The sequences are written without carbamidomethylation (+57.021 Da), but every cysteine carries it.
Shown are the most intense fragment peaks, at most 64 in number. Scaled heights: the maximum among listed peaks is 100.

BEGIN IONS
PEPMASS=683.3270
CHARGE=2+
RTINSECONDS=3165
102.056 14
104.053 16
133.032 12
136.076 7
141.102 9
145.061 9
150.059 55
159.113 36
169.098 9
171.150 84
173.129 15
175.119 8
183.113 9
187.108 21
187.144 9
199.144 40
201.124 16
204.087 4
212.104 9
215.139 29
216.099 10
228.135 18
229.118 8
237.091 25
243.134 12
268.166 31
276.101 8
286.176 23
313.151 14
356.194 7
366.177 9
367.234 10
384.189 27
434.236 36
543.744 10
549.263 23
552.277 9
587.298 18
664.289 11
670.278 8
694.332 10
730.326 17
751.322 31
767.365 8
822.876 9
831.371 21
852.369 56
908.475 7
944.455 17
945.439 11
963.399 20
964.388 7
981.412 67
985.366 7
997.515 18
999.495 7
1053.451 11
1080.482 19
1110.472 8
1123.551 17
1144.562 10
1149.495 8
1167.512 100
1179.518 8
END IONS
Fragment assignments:
y1	175.119
y4	434.236
y5	549.263
y6	664.289
y7	751.322
y8	852.369
y9	981.412
y10	1080.482
y11	1167.512
b2	199.144
b3	286.176
y9-H2O	963.399
y9-NH3	964.388
y11-H2O	1149.495
b3-H2O	268.166
b4-H2O	367.234
a2	171.150
int VS-CO	159.113
int VS-H2O	169.098
int VS	187.108
int VE-CO	201.124
int VE	229.118
imm E	102.056
Proposed sequence: VVSVETSDDGTTR
Confidence: very high
Formula: C54H92N16O25; Intensity explained: 55%; Bond coverage: 9 of 12

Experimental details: The sample under study is from Homo sapiens. Sample details: material: cultured cells; method: SILAC triplex (light, medium, heavy), Q Exactive HCD DDA; mixed cell types: embryonic stem cells, embryonic stem cell-derived MSC, bone marrow-derived MSC; extract: nuclear protein fraction; fraction: 1. Ions fragmented via HCD.